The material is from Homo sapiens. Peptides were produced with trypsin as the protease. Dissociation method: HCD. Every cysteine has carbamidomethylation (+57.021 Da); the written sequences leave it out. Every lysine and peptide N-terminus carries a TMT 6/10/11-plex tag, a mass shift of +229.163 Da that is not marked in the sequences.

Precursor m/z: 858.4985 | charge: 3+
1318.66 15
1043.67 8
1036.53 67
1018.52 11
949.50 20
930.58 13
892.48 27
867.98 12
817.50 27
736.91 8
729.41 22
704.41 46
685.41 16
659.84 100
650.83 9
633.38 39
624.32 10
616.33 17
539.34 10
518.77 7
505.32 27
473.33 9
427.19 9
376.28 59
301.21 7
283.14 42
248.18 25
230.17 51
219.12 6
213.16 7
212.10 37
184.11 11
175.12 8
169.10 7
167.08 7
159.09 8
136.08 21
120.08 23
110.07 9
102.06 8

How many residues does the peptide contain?
19 residues in total.

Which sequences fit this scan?
#1 AWELYGSPNALVLLIAQEK [0.99]

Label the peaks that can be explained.
mz,ion
102.06,immonium E
136.08,immonium Y
159.09,immonium W
184.11,internal PN-CO
212.10,internal PN
213.16,internal LV
230.17,tag ion
283.14,internal PNA
301.21,b1
376.28,y1
505.32,y2
616.33,b3
633.38,y3
704.41,y4
729.41,b4
817.50,y5
892.48,b5
930.58,y6
949.50,b6
1018.52,b7-H2O
1036.53,b7
1043.67,y7
1318.66,b10

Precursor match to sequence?
The expected m/z is 858.4963, making the error +2.6 ppm.

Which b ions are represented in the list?
b1, b3, b4, b5, b6, b7 and b10.